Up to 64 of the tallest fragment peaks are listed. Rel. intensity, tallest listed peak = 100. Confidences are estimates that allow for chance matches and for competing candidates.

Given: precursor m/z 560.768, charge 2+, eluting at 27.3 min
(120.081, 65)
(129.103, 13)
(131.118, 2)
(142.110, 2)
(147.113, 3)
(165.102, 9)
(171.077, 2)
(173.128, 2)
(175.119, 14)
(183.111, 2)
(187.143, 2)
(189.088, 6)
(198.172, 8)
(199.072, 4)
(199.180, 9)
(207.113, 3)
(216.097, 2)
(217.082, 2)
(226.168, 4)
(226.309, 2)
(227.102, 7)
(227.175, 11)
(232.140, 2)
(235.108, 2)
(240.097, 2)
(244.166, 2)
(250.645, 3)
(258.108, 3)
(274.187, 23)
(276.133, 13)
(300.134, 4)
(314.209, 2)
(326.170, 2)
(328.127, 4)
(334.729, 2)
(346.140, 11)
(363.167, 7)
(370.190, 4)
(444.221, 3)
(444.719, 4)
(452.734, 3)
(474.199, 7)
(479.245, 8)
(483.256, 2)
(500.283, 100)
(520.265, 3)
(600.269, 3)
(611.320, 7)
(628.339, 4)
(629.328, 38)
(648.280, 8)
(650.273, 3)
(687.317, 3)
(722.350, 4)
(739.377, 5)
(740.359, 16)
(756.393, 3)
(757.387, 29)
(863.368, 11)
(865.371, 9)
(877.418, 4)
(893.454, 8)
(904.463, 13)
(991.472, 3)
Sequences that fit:
1. ESFQQ[Deamidated]PEVR: confident, 99%
Molecular formula: C48H73N13O18; Theoretical neutral mass: 1119.5197 Da; Cleavages seen: 7 of 8; Precursor neutral mass: 1119.521 Da
Fragment assignments:
- imm. F, 120.081
- y1, 175.119
- a2, 189.088
- b2-H2O, 199.072
- int. SF-CO, 207.113
- b2, 217.082
- int. Q[Deamidated]P, 227.102
- int. SF, 235.108
- y4²⁺, 250.645
- int. QQ[Deamidated], 258.108
- y2, 274.187
- int. FQ, 276.133
- int. PEV, 326.170
- b3-H2O, 346.140
- int. SFQ, 363.167
- y6-H2O²⁺, 370.190
- y7-NH3²⁺, 444.221
- y7²⁺, 452.734
- b4-H2O, 474.199
- y4-NH3, 483.256
- y4, 500.283
- y5-H2O, 611.320
- y5, 629.328
- y6-H2O, 739.377
- y6-NH3, 740.359
- y6, 757.387
- y7, 904.463
- y8, 991.472

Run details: Source species: Homo sapiens. Protein cleavage by trypsin. Fragmented by HCD.